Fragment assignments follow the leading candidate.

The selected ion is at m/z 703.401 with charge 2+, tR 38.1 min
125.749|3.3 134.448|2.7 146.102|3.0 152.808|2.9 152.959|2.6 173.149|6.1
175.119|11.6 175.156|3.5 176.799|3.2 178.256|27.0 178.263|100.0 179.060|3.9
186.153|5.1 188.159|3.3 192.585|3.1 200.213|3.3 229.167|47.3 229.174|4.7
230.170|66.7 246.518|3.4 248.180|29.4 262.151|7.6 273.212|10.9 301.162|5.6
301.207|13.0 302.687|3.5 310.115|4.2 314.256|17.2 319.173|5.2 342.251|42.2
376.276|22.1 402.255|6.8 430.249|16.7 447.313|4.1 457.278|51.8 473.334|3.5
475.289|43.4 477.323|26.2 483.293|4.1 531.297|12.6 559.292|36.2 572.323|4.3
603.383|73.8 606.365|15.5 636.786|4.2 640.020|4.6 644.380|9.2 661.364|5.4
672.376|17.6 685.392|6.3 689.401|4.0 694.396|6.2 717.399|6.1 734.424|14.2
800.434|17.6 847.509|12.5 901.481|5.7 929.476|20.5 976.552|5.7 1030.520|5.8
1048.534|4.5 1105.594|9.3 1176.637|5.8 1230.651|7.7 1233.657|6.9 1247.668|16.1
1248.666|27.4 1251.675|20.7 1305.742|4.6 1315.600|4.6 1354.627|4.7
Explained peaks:
- whole tag, 230.170
- a1, 273.212
- b1, 301.207
- y1, 376.276
- a2, 402.255
- b2, 430.249
- y2, 477.323
- a3, 531.297
- b3, 559.292
- y3, 606.365
- a4, 644.380
- b4, 672.376
- precursor-H2O^2+, 694.396
- y4-NH3, 717.399
- y4, 734.424
- b5, 800.434
- y5, 847.509
- a6, 901.481
- b6, 929.476
- y6, 976.552
- b7, 1030.520
- y7, 1105.594
Possible identities:
1. [+229.1629]-AEELQETK[+229.1629], almost certain
Modifications: a TMT 6/10/11-plex tag on the N-terminus and a TMT 6/10/11-plex tag on K8
Calculated mass: 1404.7866 Da
Cleavages seen: 7 of 7
Order not fixed by the main ion series: none

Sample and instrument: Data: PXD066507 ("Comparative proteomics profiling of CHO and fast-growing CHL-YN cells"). The sample under study is from Cricetulus griseus. The enzyme used for digestion was trypsin. The fragmentation method was HCD, and the measurements were made on Orbitrap Fusion Lumos.